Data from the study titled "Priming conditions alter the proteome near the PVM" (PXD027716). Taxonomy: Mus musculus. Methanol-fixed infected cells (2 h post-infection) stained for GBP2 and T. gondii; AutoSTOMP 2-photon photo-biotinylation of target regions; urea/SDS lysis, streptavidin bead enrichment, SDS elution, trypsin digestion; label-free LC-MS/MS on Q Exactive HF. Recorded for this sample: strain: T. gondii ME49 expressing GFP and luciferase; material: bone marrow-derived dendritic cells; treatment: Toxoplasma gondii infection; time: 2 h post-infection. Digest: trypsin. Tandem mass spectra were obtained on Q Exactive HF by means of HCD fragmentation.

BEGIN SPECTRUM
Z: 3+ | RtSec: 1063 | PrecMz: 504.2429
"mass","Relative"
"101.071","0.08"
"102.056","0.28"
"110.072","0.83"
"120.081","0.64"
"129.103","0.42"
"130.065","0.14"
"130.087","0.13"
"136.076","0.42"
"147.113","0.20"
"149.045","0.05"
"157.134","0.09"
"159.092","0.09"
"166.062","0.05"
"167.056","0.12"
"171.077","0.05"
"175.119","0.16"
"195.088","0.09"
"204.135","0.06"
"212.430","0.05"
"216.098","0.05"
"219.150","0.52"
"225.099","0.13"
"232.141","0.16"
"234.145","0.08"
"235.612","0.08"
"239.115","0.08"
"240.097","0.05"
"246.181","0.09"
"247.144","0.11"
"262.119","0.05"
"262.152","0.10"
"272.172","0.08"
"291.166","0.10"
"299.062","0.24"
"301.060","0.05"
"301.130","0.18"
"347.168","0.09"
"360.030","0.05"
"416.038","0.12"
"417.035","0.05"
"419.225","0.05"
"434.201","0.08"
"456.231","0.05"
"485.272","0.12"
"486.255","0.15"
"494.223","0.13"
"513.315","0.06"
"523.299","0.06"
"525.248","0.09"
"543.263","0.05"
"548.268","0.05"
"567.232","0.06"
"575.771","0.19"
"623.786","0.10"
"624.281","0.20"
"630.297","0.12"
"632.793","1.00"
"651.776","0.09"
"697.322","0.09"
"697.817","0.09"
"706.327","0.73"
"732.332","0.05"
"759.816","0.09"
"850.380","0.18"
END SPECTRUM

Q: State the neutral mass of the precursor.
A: 1509.707 Da, the result of (m/z minus 1.00728) times 3.

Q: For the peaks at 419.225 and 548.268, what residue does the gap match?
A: Observed difference: 129.043. Matching residue: glutamate (E). Residue mass: 129.043.

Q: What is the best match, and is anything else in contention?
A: VFNTTERDEQGSK (0.99)

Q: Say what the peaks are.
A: 101.071 (Q immonium), 102.056 (E immonium), 120.081 (F immonium), 129.103 (y1-H2O), 130.087 (y1-NH3), 147.113 (y1), 216.098 (int NT), 219.150 (a2), 234.145 (y2), 247.144 (b2), 262.119 (int FN), 291.166 (y3), 419.225 (y4), 525.248 (y9++), 548.268 (y5), 575.771 (y10++), 623.786 (y11-H2O++), 624.281 (y11-NH3++), 632.793 (y11++), 697.322 (y12-H2O++), 697.817 (y12-NH3++), 706.327 (y12++)
Likely interfering peptide: HSSWSEGEEHGYSSGHSR (4+), giving 175.119 (y1), 225.099 (b2), 262.152 (y2), 456.231 (y4), 543.263 (y5), 630.297 (y6), 850.380 (y8)